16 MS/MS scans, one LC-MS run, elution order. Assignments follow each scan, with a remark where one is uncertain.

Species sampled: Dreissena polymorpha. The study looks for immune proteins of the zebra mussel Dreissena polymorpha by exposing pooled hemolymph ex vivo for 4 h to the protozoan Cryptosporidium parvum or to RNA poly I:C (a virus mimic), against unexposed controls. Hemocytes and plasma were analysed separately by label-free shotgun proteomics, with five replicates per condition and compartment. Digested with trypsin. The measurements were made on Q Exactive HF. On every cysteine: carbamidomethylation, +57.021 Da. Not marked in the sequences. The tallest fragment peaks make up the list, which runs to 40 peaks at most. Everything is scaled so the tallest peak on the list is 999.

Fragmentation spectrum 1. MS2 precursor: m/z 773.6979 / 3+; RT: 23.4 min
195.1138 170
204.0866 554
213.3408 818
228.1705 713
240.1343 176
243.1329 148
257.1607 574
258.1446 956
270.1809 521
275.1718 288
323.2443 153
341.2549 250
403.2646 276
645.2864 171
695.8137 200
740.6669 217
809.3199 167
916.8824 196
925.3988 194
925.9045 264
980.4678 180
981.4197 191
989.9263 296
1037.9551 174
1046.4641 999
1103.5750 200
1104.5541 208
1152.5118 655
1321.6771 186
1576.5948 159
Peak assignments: {"y2": 275.17, "y3": 403.26, "y8": 980.47, "y10": 1152.51, "y11^2": 645.29, "y12^2": 695.81, "y16^2": 925.40, "y17^2": 989.93, "y18^2": 1046.46, "b2": 228.17, "b3": 341.25, "y2-H2O": 257.16, "y2-NH3": 258.14, "y16-NH3^2": 916.88, "y17-NH3^2": 981.42, "y18-NH3^2": 1037.96, "b3-H2O": 323.24, "LE internal": 243.13, "y16^2 isotope": 925.90}
Putative peptide: VKLESQEDTHGDDM[Dioxidation]DALKQK
Confidence: 0.35
Other possibilities: n/a

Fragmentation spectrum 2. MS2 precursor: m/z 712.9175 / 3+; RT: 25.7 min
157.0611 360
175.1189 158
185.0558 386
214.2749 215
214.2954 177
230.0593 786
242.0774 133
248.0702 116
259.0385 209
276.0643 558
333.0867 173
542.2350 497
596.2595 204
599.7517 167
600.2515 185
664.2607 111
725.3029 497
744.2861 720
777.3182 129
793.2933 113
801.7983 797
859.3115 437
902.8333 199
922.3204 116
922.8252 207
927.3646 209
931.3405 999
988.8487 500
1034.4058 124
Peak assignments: nothing assigned
Putative peptide: no peptide assigned

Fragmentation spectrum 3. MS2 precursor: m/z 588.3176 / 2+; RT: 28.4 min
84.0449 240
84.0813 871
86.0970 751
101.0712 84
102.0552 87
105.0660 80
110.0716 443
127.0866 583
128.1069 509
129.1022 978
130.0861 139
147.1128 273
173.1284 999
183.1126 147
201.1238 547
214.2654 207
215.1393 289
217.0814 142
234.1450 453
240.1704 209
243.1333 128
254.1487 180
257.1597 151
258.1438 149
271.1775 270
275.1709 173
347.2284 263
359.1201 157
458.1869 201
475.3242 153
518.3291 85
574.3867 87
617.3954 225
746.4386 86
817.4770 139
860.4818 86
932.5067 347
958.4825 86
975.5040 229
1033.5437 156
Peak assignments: {"y1": 147.11, "y2": 234.15, "y3": 347.23, "y4": 518.33, "y5": 617.40, "y6": 746.44, "y7": 860.48, "y8": 975.50, "b2": 201.12, "y1-H2O": 129.10, "y1-NH3": 130.09, "y8-NH3": 958.48, "b2-H2O": 183.11, "a2": 173.13, "DNE internal": 359.12, "DNEV internal": 458.19, "imm E-H2O": 84.04, "imm K-NH3": 84.08, "imm L/I": 86.10, "imm E": 102.06}
Putative peptide: VTDNEVK[Carbamyl]ISK
Confidence: 0.90
Other possibilities: n/a
Modifications: carbamylation on K7
Error: +1.1 ppm
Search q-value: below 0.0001

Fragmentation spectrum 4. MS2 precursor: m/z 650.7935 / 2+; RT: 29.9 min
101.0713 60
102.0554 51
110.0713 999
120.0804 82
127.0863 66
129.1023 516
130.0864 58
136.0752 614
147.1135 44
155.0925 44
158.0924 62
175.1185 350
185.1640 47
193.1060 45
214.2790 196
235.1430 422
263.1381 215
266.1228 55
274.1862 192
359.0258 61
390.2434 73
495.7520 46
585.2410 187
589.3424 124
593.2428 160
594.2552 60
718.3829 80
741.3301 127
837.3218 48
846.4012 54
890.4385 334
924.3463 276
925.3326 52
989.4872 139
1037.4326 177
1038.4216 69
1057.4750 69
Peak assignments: {"y1": 175.12, "y5": 593.24, "y7": 837.32, "y8": 924.35, "y9": 1037.43, "b2": 263.14, "b9": 1038.42, "y1-NH3": 158.09, "a2": 235.14, "imm E": 102.06, "imm Y": 136.08}
Putative peptide: YVISEDGNCSR at M+1
Confidence: 0.90
Other possibilities: n/a
Modifications: only the fixed ones
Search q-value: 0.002

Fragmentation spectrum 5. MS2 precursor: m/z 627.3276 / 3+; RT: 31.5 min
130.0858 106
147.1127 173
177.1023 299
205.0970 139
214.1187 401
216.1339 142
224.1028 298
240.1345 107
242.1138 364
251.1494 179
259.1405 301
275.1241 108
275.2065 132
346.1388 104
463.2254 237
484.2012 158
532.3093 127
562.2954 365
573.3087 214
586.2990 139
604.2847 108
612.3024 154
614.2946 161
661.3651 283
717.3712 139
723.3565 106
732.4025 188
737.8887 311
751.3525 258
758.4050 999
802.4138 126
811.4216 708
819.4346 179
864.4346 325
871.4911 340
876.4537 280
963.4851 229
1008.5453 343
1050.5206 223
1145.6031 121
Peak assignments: {"y1": 147.11, "y2": 275.21, "y4": 532.31, "y6": 758.41, "y7": 871.49, "y8": 1008.55, "y9": 1145.60, "y9^2": 573.31, "y12^2": 737.89, "y13^2": 811.42, "b2": 259.14, "y1-NH3": 130.09, "y13-H2O^2": 802.41, "b2-NH3": 242.11, "LH internal": 251.15, "HH internal": 275.12, "PEEQ internal": 484.20, "PEEQK internal": 612.30}
Putative peptide: SK[Carbamyl]FSELHHLPEEQKK
Confidence: 0.90
Other possibilities: n/a
Modifications: carbamylation on K2
Error: +1.1 ppm

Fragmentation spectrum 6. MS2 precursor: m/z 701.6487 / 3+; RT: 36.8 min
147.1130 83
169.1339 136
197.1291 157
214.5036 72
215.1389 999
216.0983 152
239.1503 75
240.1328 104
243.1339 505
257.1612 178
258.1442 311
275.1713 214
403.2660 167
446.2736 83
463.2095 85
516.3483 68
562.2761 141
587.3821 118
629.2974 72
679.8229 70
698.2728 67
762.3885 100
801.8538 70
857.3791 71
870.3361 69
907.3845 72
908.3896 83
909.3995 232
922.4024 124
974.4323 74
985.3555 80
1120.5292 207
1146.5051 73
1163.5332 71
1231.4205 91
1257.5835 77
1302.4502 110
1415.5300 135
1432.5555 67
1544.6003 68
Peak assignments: nothing assigned
Putative peptide: no peptide assigned

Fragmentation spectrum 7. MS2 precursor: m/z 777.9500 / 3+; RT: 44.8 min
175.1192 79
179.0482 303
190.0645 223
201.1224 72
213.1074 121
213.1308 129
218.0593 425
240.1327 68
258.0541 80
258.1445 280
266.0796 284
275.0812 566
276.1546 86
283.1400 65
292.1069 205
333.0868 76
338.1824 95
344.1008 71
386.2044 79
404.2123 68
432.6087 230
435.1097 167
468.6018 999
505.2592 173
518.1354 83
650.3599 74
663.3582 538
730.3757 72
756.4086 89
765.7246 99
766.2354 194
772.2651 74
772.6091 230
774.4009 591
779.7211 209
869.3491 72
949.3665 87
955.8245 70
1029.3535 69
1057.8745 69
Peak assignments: {"y2": 276.15, "y3": 404.21, "y4": 505.26, "y7": 774.40, "y15^2": 869.35, "y16^2": 949.37, "y18^2": 1057.87, "b2": 218.06, "b3": 275.08, "b4": 435.11, "y2-H2O": 258.14, "y3-H2O": 386.20, "a2": 190.06, "precursor-NH3^3": 772.27}
Putative peptide: CGGCCTSDVFSCEPTATQEK + a calcium ion in place of two protons (+37.947 Da) (site open)
Confidence: 0.40
Other possibilities: n/a

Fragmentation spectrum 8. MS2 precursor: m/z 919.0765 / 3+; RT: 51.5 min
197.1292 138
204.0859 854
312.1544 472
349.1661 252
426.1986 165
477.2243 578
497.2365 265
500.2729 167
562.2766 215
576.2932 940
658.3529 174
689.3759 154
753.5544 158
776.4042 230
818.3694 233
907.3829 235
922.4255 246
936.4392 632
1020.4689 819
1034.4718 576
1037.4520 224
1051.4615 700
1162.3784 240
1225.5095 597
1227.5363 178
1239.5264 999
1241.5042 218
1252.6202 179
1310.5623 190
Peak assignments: {"y2": 349.17, "y3": 477.22, "y4": 576.29, "y5": 689.38, "y6": 776.40, "y7": 936.44, "y8": 1051.46, "y10": 1239.53, "y11": 1310.56, "b8": 907.38, "b9": 1020.47, "PV internal": 197.13, "PVD internal": 312.15, "PVDN internal": 426.20, "PVDNA internal": 497.24, "KEEI internal": 500.27}
Putative peptide: TTCGTKEEIPVDNAGMDCSIVQCR[Methyl]
Confidence: 0.40
Other possibilities: n/a

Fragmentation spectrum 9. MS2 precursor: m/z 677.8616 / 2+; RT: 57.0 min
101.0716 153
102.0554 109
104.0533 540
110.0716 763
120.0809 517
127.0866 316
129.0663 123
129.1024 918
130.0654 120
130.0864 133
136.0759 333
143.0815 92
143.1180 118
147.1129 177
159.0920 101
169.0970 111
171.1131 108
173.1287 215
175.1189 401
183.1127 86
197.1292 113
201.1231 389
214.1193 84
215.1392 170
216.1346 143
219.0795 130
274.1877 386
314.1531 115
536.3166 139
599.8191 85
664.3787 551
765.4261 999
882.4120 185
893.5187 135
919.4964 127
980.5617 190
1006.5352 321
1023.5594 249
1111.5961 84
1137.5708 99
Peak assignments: nothing assigned
Putative peptide: unknown

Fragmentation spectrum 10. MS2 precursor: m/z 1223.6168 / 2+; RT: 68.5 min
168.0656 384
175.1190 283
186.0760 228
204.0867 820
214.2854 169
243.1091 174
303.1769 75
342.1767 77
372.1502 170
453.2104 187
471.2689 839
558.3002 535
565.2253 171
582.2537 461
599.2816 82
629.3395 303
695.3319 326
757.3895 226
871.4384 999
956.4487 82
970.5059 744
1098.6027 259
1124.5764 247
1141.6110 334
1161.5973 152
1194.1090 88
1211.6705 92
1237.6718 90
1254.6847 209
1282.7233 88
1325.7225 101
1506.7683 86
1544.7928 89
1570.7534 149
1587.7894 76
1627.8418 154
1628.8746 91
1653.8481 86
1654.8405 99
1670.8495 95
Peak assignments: {"y1": 175.12, "y2": 303.18, "y4": 471.27, "y5": 558.30, "y6": 629.34, "y7": 757.39, "y8": 871.44, "y9": 970.51, "y10": 1141.61, "y11": 1254.68, "y12": 1325.72, "y14": 1587.79, "b3": 342.18, "b5": 599.28, "y10-NH3": 1124.58, "y11-NH3": 1237.67, "y14-NH3": 1570.75, "b4-NH3": 453.21, "b5-NH3": 582.25, "b6-NH3": 695.33, "b8-H2O": 956.45, "NQ internal": 243.11, "NQE internal": 372.15}
Putative peptide: QVNQELFDM[Oxidation]ALK[Carbamyl]VNQASPAQR
Confidence: 0.90
Other possibilities: n/a
Modifications: oxidation on M9 and carbamylation on K12
Error: +4.9 ppm
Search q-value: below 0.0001

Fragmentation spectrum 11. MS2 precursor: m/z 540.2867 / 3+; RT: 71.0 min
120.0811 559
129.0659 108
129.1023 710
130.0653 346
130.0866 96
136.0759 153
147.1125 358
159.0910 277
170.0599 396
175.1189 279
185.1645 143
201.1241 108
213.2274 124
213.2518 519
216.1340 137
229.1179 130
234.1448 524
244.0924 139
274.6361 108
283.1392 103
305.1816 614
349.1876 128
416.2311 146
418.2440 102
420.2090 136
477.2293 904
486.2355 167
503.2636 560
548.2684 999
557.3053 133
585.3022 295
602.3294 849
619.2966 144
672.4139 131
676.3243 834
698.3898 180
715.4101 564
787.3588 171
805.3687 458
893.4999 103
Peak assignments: {"y1": 147.11, "y2": 234.14, "y3": 305.18, "y4": 420.21, "y5": 477.23, "y6": 548.27, "y6^2": 274.64, "y8": 676.32, "y9": 805.37, "b4": 503.26, "b5": 602.33, "b6": 715.41, "y1-H2O": 129.10, "y1-NH3": 130.09, "y2-H2O": 216.13, "y9-H2O": 787.36, "b4-NH3": 486.24, "b5-NH3": 585.30, "b6-NH3": 698.39, "GA internal": 129.07, "VE-CO internal": 201.12, "VE internal": 229.12, "AGD internal": 244.09, "PFK[Carbamyl] internal": 416.23, "FK[Carbamyl]V internal": 418.24, "imm F": 120.08}
Putative peptide: SPFK[Carbamyl]VLVEGAAGDASK
Confidence: 0.75
Other possibilities: [Carbamyl]-SPFKVLVEGAAGDASK (0.15)
Too few site-determining ions to place the modification firmly.

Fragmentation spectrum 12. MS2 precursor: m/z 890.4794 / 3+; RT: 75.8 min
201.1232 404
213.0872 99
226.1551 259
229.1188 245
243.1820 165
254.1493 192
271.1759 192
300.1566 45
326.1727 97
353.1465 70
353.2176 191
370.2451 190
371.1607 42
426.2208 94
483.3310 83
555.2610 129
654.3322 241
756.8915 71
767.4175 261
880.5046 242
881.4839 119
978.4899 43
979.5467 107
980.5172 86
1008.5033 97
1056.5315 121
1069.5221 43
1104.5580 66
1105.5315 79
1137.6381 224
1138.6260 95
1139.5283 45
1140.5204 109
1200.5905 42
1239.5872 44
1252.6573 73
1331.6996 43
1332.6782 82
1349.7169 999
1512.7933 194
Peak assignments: {"y3": 426.22, "y4": 555.26, "y5": 654.33, "y6": 767.42, "y7": 880.50, "y10": 1137.64, "y11": 1252.66, "y12": 1349.72, "y13": 1512.79, "y13^2": 756.89, "b2": 271.18, "b3": 370.25, "b4": 483.33, "y12-H2O": 1331.70, "y12-NH3": 1332.68, "b2-NH3": 254.15, "b3-NH3": 353.22, "a2": 243.18, "LS internal": 201.12, "PD internal": 213.09, "VE internal": 229.12}
Putative peptide: K[Carbamyl]VVLMGLSGTQYPDGTVLIVENHR
Confidence: 0.75
Other possibilities: [Carbamyl]-KVVLMGLSGTQYPDGTVLIVENHR (0.10)
Too few site-determining ions to place the modification firmly.

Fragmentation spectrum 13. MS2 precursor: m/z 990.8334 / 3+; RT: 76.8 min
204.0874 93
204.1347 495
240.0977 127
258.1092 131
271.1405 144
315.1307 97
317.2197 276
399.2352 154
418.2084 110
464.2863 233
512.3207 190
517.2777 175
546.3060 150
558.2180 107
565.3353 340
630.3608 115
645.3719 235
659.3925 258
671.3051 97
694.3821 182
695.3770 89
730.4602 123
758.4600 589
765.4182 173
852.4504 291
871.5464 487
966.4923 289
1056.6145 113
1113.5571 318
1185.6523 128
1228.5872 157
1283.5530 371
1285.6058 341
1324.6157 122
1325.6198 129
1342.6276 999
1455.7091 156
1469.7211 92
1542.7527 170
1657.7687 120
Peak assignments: {"y2": 204.13, "y3": 317.22, "y4": 464.29, "y5": 565.34, "y6": 694.38, "y7": 765.42, "y8": 852.45, "y9": 966.49, "y10": 1113.56, "y11": 1228.59, "y12": 1285.61, "y13": 1342.63, "y14": 1455.71, "y15": 1542.75, "y16": 1657.77, "b6": 512.32, "b7": 659.39, "b8": 758.46, "b9": 871.55, "b11": 1056.61, "b12": 1185.65, "y8-NH3^2": 418.21, "y13-H2O": 1324.62, "y13-NH3": 1325.62, "a8": 730.46, "QE-H2O internal": 240.10, "QE internal": 258.11, "GGGV internal": 271.14, "GQE internal": 315.13}
Putative peptide: IKGGGVFVIGQEQDSLGGDFNSAETFIGK
Confidence: 0.99
Other possibilities: n/a
Modifications: none
Error: +0.4 ppm
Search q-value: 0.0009

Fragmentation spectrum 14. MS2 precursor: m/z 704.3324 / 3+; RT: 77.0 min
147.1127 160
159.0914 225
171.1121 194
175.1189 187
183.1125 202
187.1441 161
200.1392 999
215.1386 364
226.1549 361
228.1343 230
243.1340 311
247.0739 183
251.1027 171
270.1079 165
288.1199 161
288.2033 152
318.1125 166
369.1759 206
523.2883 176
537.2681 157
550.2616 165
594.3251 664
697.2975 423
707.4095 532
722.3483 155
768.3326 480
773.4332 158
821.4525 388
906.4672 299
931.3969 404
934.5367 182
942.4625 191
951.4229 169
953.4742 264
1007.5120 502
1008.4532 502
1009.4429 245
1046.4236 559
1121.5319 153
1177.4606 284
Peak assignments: {"y1": 147.11, "y4": 537.27, "y5": 697.30, "y6": 768.33, "y7": 931.40, "y8": 1046.42, "y9": 1177.46, "b2": 228.13, "b8": 821.45, "b9": 934.54, "a2": 200.14}
Putative peptide: NLT[Dehydrated]KPVDALMDYACNFEK
Confidence: 0.45
Other possibilities: NLTKPVD[Dehydrated]ALMDYACNFEK (0.40)
Too few site-determining ions to place the modification firmly.

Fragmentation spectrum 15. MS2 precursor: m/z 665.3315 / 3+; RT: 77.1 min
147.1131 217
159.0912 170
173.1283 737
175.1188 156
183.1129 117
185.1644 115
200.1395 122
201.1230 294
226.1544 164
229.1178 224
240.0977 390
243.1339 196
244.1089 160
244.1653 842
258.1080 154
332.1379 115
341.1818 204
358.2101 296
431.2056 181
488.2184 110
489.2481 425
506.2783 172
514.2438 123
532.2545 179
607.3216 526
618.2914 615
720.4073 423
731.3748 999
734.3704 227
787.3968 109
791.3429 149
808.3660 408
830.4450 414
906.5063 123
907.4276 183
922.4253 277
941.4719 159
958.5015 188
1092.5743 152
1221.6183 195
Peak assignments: {"y1": 147.11, "y2": 244.17, "y3": 358.21, "y4": 489.25, "y5": 618.29, "y6": 731.37, "y7": 830.45, "y8": 958.50, "b2": 332.14, "b3": 431.21, "b4": 532.25, "b6": 808.37, "b7": 907.43, "y2-H2O": 226.15, "y3-NH3": 341.18, "y8-NH3": 941.47, "b4-H2O": 514.24, "b6-NH3": 791.34, "VT-CO internal": 173.13, "VT-H2O internal": 183.11, "VT internal": 201.12, "EV internal": 229.12, "EQ-H2O internal": 240.10, "IE internal": 243.13, "EQ internal": 258.11, "IEMN internal": 488.22}
Putative peptide: K[Carbamyl]CVTFEVEQVIEMNPK
Confidence: 0.45
Other possibilities: [Carbamyl]-KCVTFEVEQVIEMNPK (0.45)
Too few site-determining ions to place the modification firmly.

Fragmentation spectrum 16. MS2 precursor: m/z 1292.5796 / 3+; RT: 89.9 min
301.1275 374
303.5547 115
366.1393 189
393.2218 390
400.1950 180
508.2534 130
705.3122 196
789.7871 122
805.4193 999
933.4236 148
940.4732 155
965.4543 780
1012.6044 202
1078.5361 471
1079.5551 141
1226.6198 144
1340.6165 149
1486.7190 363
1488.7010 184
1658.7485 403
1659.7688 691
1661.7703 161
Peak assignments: {"y3": 393.22, "y4": 508.25, "y7": 805.42, "y8": 965.45, "y9": 1078.54, "y12": 1486.72, "y14": 1658.75, "b2": 301.13, "b3": 400.20}
Putative peptide: NWVNPNDQAM[Oxidation]N[Deamidated]AWQLDMAVGDFNFICPTVDFAR at M+2
Confidence: 0.15
Other possibilities: NWVNPN[Deamidated]DQAM[Oxidation]NAWQLDMAVGDFNFICPTVDFAR at M+2 (0.15); NWVN[Deamidated]PNDQAM[Oxidation]NAWQLDMAVGDFNFICPTVDFAR at M+2 (0.15); NWVNPNDQAM[Oxidation]NAWQLDMAVGDFNFICPTVDFAR at M+3 (0.10)
Deamidation and a 13C precursor both add about 1 Da.